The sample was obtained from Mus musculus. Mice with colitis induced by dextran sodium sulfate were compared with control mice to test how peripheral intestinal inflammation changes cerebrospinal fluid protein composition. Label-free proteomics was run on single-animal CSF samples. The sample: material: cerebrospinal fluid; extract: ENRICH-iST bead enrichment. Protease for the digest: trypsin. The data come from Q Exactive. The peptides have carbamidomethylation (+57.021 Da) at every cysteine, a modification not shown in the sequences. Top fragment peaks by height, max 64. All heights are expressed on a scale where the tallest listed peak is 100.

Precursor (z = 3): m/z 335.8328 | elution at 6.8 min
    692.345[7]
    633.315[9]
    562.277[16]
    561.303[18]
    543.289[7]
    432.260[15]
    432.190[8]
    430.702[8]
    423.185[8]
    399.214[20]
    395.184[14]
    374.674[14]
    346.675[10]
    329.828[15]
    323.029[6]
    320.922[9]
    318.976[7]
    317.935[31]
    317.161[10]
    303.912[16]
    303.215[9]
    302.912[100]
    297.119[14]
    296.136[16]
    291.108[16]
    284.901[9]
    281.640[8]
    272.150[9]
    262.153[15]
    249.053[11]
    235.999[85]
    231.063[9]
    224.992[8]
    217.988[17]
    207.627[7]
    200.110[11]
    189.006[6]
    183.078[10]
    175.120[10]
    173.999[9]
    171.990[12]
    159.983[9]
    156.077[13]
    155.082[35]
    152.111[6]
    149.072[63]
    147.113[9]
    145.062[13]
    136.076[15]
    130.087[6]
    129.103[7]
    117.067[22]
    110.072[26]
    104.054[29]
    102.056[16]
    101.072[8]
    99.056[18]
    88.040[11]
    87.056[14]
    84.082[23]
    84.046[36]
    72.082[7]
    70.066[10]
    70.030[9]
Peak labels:
84.046: imm E-H2O
104.054: imm M
84.082: imm K-NH3
561.303: y4
102.056: imm E
296.136: b3-H2O
329.828: parent-H2O+++
432.260: y3
87.056: imm N
297.119: b3-NH3
395.184: y6-NH3++
346.675: y5++
183.078: b2-NH3
303.215: y2
272.150: y4-H2O++
147.113: y1
430.702: y7-NH3++
101.072: a1
543.289: y4-H2O
129.103: y1-H2O
692.345: y5
207.627: y3-H2O++
152.111: y2++
130.087: y1-NH3
Candidates, best first: {"QANMEERK": "90%"}
Mods: none
Monoisotopic mass: 1004.4709 Da
Precursor mass error: +5.6 ppm
Backbone bonds with an ion: 5 of 7
Source protein: Gelsolin (Gsn, P13020)
Neutral mass: 1004.477 Da
Order not shown by the fragments: Q1-N3